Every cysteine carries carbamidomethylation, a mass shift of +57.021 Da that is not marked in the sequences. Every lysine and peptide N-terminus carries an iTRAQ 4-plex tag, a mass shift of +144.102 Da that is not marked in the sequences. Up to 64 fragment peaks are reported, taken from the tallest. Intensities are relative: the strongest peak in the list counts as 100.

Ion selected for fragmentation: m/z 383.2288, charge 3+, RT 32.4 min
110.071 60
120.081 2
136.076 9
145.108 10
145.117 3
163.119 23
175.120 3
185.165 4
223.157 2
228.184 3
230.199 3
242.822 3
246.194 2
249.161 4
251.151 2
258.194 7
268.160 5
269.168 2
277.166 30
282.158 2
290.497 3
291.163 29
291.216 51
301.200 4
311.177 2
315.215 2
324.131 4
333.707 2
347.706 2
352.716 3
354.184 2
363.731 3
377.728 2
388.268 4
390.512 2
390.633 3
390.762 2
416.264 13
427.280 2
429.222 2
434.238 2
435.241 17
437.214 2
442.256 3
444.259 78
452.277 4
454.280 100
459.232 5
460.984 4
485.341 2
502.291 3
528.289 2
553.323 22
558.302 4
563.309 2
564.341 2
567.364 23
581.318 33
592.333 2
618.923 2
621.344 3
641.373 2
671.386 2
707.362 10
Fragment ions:
291.216 y1
454.280 y2
567.364 y3
352.716 y4^2+
258.194 b1
315.215 b2
444.259 b3
581.318 b4
291.163 b4^2+
347.706 b5^2+
563.309 b4-18
282.158 b4-18^2+
230.199 a1
416.264 a3
553.323 a4
223.157 int(HL-28)
251.151 int(HL)
324.131 int(GEH)
437.214 int(GEHL)
110.071 Imm-H
136.076 Imm-Y
145.108 cleaved tag
Match: LGEHLYK (0.99)
Modified residues: only the fixed ones
Formula: C48[13C]6H86N12[15N]2O13
Theoretical neutral mass: 1146.6641 Da
Explained intensity: 71%
Bond coverage: 6 of 6
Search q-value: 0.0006
From protein: Transportin-3 (TNPO3, Q9Y5L0)
Order not fixed by the main ion series: none

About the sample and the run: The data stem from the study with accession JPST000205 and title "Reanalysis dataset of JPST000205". Organism: Homo sapiens. iTRAQ 4-plex labelled peptides from HCT116 clones, SCX fractionation, reversed-phase LC-MS/MS on LTQ Orbitrap Velos with HCD (and CID) fragmentation. Experimental condition: strain: HCT116; material: cells; health: colorectal cancer; itraq mix: metastatic clone (116, 117) vs non-metastatic parent clone (114, 115). The peptides come from proteins digested with trypsin. The experiment used LTQ Orbitrap Velos as its mass spectrometer.